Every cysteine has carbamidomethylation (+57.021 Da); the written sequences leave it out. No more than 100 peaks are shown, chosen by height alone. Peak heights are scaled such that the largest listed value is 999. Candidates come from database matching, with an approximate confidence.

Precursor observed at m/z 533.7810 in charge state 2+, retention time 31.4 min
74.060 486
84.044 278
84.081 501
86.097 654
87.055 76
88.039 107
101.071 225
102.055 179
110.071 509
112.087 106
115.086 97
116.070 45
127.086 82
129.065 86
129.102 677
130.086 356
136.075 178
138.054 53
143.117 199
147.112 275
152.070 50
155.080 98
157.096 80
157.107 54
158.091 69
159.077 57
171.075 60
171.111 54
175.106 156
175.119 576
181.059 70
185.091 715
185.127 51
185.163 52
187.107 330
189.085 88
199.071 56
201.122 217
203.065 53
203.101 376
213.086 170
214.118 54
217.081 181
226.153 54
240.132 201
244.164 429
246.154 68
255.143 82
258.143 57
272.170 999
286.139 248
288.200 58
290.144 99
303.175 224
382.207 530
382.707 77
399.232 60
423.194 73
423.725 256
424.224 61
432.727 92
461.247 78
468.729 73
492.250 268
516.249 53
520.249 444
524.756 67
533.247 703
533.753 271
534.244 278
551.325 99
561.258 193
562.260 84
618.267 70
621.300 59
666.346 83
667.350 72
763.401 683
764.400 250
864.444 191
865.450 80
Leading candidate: TTTPDVAHPK
Match confidence: confident
Modifications: none; Monoisotopic mass: 1065.5455 Da; Cleavages seen: 6 of 9; Source protein: Oxidation resistance protein 1 (Oxr1, Q4KMM3); Precursor neutral mass: 1065.547 Da; Residues the ladder does not order: V6-H8
Matched peaks: b2-H2O 185.091, y7 763.401, y1-H2O 129.102, y7 2+ 382.207, H immonium 110.071, K-NH3 immonium 84.081, a1 74.060, int PDVAH 520.249, y2 244.164, b2 203.101, y1-NH3 130.086, y1 147.112, y8-H2O 2+ 423.725, y7 isotope 764.400, b3-H2O 286.139, y8 864.444, a2 175.106, D immonium 88.039, y5 551.325, y8 2+ 432.727, y6 666.346, y8 isotope 865.450, y7 2+ isotope 382.707, int DVAH 423.194, y6 isotope 667.350, y8-H2O 2+ isotope 424.224, y2-H2O 226.153

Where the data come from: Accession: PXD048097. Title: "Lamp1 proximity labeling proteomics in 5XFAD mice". The sample is from Mus musculus. The sample: treatment: proximity labeling with Lamp1 bait. Digest: trypsin. Note that the data were acquired on Q Exactive with HCD fragmentation.